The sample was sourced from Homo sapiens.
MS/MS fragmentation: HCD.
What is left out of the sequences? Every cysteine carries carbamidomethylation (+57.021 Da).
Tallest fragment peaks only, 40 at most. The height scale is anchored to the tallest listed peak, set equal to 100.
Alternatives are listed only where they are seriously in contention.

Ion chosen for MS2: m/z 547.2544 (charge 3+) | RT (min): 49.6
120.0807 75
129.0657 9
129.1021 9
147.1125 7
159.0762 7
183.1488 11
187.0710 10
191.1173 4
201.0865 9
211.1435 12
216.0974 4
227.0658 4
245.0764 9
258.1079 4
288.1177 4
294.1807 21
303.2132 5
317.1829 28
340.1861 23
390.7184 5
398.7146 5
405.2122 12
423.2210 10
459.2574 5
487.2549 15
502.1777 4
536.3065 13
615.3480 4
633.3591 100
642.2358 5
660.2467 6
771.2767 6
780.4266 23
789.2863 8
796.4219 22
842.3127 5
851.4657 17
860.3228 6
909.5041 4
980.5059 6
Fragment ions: 147.1125 (y1), 294.1807 (y2), 423.2210 (y3), 536.3065 (y4), 633.3591 (y5), 317.1829 (y5^2+), 780.4266 (y6), 390.7184 (y6^2+), 851.4657 (y7), 980.5059 (y8), 129.0657 (b2), 258.1079 (b3), 502.1777 (b5), 660.2467 (b7), 789.2863 (b8), 860.3228 (b9), 129.1021 (y1-H2O), 405.2122 (y3-H2O), 615.3480 (y5-H2O), 642.2358 (b7-H2O), 771.2767 (b8-H2O), 842.3127 (b9-H2O), 159.0762 (internal-SA), 183.1488 (internal-PL-CO), 201.0865 (internal-AE), 211.1435 (internal-PL), 227.0658 (internal-ED-H2O), 245.0764 (internal-ED), 288.1177 (internal-ESA), 340.1861 (internal-PLE), 487.2549 (internal-FPLE), 120.0807 (F immonium)
Ranking:
#1 GAEDESAEAFPLEFK	almost certain
Mods: none | Formula: C73H106N16O27 | Monoisotopic mass: 1638.7413 Da | Cleavages seen: 11 of 14 | Source protein: Pro-opiomelanocortin (POMC, P01189) | Position in protein: 163-177 | Organism: Homo sapiens | Precursor neutral mass: 1638.741 Da | Order not shown by the fragments: G1-A2, D4-E5, S6-A7